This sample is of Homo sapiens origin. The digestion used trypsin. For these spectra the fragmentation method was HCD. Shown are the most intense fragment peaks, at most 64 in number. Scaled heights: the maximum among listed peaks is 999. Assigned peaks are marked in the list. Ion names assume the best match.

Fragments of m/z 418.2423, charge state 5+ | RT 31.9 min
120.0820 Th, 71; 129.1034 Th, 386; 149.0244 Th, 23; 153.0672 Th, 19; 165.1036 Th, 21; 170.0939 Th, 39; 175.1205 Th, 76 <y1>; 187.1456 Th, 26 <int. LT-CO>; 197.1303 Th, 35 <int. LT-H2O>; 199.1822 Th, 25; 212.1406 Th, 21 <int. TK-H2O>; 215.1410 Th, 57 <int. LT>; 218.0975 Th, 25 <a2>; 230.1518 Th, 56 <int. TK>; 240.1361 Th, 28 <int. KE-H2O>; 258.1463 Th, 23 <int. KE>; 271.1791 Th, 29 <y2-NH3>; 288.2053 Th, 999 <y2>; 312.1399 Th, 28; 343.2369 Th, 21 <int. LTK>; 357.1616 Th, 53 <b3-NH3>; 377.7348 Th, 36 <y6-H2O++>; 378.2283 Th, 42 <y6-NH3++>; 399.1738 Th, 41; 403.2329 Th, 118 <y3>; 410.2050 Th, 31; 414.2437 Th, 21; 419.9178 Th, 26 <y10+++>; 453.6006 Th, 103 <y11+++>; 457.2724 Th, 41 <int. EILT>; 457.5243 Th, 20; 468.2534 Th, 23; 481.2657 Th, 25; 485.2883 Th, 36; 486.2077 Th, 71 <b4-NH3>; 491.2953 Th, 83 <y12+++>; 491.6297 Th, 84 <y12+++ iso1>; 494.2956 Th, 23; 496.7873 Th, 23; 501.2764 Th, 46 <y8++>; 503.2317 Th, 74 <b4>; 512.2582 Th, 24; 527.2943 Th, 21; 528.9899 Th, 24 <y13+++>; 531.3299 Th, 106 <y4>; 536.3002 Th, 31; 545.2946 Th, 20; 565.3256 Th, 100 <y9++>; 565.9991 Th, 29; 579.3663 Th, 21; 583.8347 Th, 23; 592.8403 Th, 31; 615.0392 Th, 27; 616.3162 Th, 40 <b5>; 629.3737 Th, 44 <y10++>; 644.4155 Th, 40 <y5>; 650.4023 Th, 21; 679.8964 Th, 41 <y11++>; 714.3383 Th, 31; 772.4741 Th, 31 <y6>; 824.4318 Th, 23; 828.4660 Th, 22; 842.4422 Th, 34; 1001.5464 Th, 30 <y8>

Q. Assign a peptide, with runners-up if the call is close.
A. NMKEILTKKNDQIKDLR - very high, 99%

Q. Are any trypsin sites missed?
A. Total missed: 4 (after K3, K8, K9 and K14).